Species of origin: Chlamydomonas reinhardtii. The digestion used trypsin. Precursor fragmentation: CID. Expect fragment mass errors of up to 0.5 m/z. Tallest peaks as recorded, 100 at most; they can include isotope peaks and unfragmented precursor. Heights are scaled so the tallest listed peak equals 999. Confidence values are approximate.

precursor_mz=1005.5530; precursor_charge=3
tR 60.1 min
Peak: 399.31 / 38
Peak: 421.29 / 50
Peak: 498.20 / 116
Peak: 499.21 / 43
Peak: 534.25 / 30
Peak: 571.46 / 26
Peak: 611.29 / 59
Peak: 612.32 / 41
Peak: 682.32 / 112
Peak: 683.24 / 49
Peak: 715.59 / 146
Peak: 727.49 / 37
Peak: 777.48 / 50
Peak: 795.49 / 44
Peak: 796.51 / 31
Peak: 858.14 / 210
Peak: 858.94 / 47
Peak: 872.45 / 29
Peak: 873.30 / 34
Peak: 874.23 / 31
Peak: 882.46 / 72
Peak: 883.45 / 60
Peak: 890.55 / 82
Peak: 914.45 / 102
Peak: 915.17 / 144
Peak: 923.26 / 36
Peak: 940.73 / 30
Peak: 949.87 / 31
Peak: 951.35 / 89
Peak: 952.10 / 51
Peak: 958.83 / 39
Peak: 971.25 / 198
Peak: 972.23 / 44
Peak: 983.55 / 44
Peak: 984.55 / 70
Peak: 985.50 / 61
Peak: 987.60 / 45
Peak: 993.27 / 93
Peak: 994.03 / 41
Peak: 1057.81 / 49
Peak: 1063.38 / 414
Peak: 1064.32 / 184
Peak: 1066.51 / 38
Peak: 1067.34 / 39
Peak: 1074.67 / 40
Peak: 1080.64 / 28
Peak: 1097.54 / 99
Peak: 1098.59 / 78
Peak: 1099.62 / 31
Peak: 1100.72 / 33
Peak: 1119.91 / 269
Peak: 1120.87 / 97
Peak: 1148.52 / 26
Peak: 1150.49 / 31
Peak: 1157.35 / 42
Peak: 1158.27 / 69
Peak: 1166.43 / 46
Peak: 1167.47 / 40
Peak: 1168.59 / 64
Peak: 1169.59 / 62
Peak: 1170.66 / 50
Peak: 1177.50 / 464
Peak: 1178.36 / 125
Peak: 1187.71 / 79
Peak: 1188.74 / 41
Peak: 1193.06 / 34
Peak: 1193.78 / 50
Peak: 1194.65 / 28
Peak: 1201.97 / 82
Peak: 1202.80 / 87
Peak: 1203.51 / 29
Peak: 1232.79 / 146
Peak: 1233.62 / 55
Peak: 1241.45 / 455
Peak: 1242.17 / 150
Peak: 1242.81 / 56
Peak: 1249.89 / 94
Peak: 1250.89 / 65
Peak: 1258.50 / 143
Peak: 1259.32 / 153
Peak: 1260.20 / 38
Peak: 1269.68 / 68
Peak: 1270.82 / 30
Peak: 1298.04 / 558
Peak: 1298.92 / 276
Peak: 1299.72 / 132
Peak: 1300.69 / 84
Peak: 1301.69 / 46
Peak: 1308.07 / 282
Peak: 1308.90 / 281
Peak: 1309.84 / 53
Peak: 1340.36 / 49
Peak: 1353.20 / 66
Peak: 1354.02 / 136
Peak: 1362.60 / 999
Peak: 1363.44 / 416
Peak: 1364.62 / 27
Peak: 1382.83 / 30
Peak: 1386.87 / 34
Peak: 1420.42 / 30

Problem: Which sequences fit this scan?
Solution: {"YKELQDIIAILGLDELSEEDRLIVAR": "99%"}

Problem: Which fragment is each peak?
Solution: 571.46 [y_5], 727.49 [y_6], 1100.72 [y_9], 715.59 [y_12++], 971.25 [y_17++], 1063.38 [y_19++], 1119.91 [y_20++], 1177.50 [y_21++], 1241.45 [y_22++], 1298.04 [y_23++], 1362.60 [y_24++], 951.35 [y_25+++], 421.29 [b_3], 534.25 [b_4], 777.48 [b_6], 890.55 [b_7], 1074.67 [b_9], 872.45 [b_7-H2O], 858.14 [y_15++ or b_15++], 914.45 [y_16++ or b_16++]

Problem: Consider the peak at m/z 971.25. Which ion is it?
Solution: m/z 971.25, ion y_17++, the last 17 residues (ILGLDELSEEDRLIVAR), charge 2+.

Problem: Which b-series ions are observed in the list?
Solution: b3, b4, b6, b7 and b9.

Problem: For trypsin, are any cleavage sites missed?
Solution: Yes; the enzyme missed 2, after K2 and R21.

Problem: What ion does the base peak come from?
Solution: What appears at m/z 1362.60 is y_24++, namely the last 24 residues (ELQDIIAILGLDELSEEDRLIVAR), charge 2+.